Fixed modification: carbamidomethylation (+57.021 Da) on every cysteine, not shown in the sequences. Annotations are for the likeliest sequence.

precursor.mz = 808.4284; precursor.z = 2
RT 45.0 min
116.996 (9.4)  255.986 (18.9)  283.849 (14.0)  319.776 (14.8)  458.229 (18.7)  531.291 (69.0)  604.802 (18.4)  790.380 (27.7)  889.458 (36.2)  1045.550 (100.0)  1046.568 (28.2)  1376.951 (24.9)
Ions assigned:
531.29 y5
889.46 y8 +VCV
1045.55 y10 +GV
458.23 b4
ID: LSQELGVVCVPTSAR 0.90
Chemical formula: C68H118N20O23S; Calculated mass: 1614.8399 Da; Error: +1.4 ppm; Explained intensity: 59%; Bonds covered: 4 of 14; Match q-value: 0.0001; From protein: Fe(2+) transporter FeoB (feoB, Q9ZLF3)

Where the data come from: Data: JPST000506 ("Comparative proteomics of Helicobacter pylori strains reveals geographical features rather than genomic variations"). Sample conditions: organism: Helicobacter pylori. The peptides result from digestion with trypsin.